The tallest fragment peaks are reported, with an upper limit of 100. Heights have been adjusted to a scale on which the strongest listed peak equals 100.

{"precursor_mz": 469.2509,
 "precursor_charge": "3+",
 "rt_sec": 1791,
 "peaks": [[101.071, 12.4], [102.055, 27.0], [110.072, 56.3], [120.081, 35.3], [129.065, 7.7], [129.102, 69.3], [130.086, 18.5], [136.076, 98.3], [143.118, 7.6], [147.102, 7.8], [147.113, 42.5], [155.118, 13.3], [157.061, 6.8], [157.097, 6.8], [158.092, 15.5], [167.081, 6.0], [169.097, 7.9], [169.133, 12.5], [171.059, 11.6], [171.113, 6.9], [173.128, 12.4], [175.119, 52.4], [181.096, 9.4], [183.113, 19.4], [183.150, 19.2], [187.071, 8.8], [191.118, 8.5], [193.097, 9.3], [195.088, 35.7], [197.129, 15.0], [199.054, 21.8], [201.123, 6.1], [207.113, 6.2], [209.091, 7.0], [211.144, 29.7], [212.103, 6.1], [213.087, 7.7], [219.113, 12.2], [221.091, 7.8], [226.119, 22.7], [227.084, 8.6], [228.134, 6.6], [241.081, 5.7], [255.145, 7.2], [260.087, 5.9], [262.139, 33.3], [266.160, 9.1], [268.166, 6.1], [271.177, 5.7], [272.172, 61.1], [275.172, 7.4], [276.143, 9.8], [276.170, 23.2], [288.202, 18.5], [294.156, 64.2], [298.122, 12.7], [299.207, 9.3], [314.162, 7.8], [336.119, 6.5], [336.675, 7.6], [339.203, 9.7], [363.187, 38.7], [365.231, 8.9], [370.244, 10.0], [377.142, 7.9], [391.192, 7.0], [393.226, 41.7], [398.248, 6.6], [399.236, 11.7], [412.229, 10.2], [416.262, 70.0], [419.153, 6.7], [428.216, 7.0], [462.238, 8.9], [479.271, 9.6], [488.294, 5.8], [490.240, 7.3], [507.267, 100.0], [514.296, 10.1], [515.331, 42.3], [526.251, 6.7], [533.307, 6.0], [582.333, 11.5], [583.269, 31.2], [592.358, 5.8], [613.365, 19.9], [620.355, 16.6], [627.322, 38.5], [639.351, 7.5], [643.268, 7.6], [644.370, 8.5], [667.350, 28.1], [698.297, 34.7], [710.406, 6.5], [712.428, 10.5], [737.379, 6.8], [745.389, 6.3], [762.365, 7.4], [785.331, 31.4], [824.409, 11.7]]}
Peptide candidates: {"KVAAYDNEVQLR": 0.90}
Modified residues: none
Calculated monoisotopic mass: 1404.7361 Da
Precursor mass error: -3.7 ppm
Backbone bonds with an ion: 8 of 11
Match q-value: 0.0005
Order not shown by the fragments: K1-A3, D6-N7
Ion assignments: imm. Q = 101.071, imm. E = 102.055, imm. Y = 136.076, y1-NH3 = 158.092, y1 = 175.119, b2-NH3 = 211.144, y2-NH3 = 271.177, y2 = 288.202, b3 = 299.207, b4 = 370.244, y3-H2O = 398.248, y3-NH3 = 399.236, y3 = 416.262, y7-H2O(2+) = 428.216, y4 = 515.331, b5 = 533.307, y5 = 644.370
Looks chimeric with: HGVVNLSDGYTDK, charge 3, m/z 468.90; its peaks: y1 = 147.113, b2 = 195.088, y2 = 262.139, b3 = 294.156, y3 = 363.187, b4 = 393.226, b5 = 507.267, y4 = 526.251, y5 = 583.269, b6 = 620.355, y6 = 698.297, y7 = 785.331

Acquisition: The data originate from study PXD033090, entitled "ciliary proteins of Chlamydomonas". Sample: Chlamydomonas reinhardtii. The sample: strain: 21gr (CC-1690, mt+); genotype: wild type; material: cilia. Digested with trypsin. Mass spectrometer: Q Exactive HF. Fragmentation method: HCD.